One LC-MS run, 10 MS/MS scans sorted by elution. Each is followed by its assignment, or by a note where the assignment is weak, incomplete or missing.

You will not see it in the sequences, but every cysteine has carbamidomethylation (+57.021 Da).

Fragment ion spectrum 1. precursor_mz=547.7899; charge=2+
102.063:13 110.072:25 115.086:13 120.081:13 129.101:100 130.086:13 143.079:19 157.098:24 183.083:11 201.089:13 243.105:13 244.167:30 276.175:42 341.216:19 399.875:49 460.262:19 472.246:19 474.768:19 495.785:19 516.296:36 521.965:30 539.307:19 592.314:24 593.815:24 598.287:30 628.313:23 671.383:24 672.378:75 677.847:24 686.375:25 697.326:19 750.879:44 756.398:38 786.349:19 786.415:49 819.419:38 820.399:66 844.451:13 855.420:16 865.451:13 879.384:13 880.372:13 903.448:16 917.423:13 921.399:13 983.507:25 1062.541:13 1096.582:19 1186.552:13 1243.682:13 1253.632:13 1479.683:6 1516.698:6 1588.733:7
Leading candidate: no peptide assigned

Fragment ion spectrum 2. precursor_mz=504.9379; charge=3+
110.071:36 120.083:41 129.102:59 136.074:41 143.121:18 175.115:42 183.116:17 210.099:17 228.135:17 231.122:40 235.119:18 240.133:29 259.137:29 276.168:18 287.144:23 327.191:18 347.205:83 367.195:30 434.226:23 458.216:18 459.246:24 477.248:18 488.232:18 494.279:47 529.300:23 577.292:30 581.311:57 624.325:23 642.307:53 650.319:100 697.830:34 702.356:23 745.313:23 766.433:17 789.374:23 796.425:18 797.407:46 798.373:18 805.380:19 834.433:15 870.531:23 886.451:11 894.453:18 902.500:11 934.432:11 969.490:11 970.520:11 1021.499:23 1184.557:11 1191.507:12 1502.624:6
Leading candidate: no reliable match

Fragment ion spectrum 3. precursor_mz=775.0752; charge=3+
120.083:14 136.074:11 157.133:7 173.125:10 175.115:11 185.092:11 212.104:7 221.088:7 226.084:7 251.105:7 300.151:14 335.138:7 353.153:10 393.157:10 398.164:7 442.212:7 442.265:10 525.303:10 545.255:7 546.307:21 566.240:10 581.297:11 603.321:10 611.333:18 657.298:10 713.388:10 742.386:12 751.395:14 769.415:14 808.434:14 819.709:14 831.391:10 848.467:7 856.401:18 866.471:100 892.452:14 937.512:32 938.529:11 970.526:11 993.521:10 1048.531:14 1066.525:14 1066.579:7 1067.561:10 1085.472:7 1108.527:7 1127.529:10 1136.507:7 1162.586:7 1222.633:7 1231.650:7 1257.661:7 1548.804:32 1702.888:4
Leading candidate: SPTVLNTLTQTTEAPPTLHSSK, probability 90%
Peak identities: y8 866.471, y9 937.512, y7 769.415, y7-H2O 751.395, y10-H2O 1048.531, b2 185.092, b7 713.388, internal LNTL 442.265, internal PTVLN 525.303, b19-NH3^2 993.521, y8-H2O 848.467, b12 1257.661

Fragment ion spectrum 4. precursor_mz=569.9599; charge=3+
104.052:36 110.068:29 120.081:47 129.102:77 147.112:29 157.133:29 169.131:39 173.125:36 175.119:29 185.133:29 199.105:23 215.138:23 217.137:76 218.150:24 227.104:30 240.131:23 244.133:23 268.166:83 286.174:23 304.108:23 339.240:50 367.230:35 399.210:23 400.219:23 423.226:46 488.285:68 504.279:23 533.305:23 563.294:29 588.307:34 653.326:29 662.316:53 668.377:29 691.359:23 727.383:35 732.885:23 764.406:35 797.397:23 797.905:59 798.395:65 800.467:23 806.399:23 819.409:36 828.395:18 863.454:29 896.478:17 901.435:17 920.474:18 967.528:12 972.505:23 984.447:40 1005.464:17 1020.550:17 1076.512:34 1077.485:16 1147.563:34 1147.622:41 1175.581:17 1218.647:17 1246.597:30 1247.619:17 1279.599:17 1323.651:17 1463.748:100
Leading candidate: KDFLKTPSTEAEWR, probability 55% / anything else, probability 45%
Peak identities: imm(F) 120.081, b10 1147.622, y9 1076.512, b2-NH3 227.104, y1 175.119, y12^2 732.885, b2 244.133, b4 504.279, b11 1218.647

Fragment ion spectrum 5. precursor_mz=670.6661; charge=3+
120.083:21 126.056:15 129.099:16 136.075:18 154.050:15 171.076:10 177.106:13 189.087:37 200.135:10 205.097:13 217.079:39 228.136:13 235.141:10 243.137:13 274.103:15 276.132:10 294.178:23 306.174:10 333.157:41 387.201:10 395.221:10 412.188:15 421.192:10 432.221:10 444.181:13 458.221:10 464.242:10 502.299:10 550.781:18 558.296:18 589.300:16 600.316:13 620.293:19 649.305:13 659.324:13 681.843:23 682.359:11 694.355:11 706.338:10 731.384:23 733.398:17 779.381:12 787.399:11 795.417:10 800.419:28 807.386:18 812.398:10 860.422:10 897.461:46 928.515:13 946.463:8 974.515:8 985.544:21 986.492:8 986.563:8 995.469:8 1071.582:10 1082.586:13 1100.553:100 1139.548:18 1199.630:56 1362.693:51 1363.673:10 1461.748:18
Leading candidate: unknown

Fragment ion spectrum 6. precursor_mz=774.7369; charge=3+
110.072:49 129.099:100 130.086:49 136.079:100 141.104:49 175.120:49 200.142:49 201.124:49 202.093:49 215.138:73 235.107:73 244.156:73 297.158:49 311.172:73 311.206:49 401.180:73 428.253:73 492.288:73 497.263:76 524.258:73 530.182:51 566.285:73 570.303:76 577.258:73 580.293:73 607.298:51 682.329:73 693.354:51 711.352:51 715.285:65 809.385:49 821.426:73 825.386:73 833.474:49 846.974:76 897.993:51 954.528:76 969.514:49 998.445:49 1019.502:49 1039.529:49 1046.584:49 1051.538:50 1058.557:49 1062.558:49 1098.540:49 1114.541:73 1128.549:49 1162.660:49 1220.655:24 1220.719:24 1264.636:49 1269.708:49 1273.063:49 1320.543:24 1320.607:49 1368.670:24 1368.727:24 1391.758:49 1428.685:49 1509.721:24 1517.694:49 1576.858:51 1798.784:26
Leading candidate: unknown

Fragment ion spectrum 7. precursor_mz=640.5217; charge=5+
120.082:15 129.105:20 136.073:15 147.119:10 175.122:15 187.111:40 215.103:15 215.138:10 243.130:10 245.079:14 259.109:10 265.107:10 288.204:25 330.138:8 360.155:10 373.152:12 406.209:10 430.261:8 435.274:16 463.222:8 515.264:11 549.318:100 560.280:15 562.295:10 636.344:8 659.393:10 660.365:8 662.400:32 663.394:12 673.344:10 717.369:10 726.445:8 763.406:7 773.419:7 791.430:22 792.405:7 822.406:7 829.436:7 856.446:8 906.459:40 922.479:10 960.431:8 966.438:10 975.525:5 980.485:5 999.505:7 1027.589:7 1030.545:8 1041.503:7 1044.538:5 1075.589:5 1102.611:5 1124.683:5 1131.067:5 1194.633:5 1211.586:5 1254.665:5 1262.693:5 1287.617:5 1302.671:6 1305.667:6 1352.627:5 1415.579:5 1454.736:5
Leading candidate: DVDEAYMNKVELESRLEGLTDEINFLR, probability 90%
Peak identities: y4 549.318, a2 187.111, y7 906.459, y5 662.400, y2 288.204, y6 791.430, y3 435.274, b2 215.103, imm(F) 120.082, y1 175.122, internal DE 245.079, internal LT 215.138, y6-H2O 773.419, y9-H2O 1102.611

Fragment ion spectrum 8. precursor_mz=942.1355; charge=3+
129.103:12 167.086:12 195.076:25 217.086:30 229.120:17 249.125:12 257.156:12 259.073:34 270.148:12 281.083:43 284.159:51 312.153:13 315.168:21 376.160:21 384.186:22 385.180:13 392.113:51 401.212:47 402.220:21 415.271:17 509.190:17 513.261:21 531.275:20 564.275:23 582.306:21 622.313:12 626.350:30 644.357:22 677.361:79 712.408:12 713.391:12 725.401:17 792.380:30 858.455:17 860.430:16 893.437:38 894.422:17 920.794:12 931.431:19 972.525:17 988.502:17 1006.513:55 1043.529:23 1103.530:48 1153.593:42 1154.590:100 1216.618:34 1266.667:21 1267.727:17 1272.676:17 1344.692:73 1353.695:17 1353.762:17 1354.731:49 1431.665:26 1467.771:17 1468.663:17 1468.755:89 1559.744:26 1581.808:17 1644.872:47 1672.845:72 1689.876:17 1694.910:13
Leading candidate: KQGSYLDTLGDLTEVMAEKEELAQR, probability 65% / anything else, probability 35%
Peak identities: b6 677.361, b9 1006.513, b4 401.212, b8 893.437, b7 792.380, b5 564.275, b4-NH3 384.186, b9-H2O 988.502, b2 257.156

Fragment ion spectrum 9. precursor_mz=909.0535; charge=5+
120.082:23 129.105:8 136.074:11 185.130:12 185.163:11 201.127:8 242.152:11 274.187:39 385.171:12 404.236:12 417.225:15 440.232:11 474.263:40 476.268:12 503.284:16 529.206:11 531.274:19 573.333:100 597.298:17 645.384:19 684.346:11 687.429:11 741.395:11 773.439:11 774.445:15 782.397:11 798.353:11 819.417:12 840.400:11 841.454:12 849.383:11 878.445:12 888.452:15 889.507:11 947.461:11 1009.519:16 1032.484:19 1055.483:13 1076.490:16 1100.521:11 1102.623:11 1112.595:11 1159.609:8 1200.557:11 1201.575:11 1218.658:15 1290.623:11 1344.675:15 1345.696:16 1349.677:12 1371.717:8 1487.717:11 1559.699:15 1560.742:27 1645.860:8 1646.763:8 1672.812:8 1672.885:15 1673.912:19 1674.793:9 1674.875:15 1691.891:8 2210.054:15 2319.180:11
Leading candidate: unknown

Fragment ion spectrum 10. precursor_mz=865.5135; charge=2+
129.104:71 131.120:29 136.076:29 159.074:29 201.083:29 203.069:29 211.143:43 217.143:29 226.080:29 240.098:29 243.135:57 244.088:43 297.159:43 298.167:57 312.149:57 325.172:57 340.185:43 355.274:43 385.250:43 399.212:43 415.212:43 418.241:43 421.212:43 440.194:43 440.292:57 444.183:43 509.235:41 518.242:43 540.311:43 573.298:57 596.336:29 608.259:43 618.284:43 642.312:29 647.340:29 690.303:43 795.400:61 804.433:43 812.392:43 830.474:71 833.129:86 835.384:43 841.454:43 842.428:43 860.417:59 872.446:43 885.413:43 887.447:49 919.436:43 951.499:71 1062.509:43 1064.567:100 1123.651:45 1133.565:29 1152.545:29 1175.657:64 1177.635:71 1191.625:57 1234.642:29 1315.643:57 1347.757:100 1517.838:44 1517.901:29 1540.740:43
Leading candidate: VLGLGLLINLVEYSAR, probability 80% / anything else, probability 20%
Peak identities: y9 1064.567, y12 1347.757, y8 951.499, y10 1177.635, b5 440.292, y5-NH3 608.259, imm(Y) 136.076

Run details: Sample origin: Cyprinus carpio. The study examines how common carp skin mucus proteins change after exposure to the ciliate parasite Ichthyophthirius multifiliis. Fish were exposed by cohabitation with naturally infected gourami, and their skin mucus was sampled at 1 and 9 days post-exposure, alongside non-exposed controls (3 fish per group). Sample conditions: material: skin mucus; treatment: Ichthyophthirius multifiliis exposure by cohabitation; time: 9 days post-exposure; group: exposed 9 days. Protease: trypsin. Acquired on TripleTOF 5600.